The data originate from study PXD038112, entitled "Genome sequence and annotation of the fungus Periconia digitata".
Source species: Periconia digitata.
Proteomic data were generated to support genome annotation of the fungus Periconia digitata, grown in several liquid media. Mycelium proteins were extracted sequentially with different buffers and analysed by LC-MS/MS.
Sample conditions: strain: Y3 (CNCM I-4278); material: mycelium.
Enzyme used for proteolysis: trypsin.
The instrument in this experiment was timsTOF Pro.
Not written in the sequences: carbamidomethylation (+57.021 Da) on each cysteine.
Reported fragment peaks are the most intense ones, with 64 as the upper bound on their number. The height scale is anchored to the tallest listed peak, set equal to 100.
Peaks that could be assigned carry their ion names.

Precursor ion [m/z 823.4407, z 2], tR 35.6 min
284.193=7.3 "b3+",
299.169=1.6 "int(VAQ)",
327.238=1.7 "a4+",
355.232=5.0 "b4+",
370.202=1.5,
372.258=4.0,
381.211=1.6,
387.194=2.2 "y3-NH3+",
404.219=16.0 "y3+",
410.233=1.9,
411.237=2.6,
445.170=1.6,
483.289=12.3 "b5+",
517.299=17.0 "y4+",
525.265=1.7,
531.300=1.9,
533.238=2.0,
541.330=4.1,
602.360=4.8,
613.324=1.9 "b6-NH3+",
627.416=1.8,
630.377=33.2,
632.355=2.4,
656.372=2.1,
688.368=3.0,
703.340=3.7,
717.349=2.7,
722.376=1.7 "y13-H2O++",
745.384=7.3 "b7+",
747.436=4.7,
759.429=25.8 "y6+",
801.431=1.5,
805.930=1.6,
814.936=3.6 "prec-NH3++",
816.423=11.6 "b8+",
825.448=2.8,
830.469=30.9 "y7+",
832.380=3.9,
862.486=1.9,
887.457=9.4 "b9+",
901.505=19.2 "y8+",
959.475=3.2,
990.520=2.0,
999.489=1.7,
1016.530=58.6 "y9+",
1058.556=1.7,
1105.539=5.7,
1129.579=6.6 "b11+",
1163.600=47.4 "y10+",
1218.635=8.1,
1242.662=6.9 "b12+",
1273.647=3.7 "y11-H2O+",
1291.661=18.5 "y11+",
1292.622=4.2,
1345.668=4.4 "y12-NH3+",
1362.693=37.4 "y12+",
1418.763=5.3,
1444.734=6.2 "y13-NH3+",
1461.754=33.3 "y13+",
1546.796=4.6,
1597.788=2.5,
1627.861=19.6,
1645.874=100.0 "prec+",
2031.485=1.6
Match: AIVAQFDAAELITQR - 0.99
PTMs: none | Chemical formula: C73H120N20O23 | Theoretical neutral mass: 1644.8835 Da | Matched intensity: 76% | Bonds covered: 10 of 14 | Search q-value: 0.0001 | Protein's organism: Periconia digitata | Residues whose order the peaks leave open: A1-I2, E10-L11, T13-R15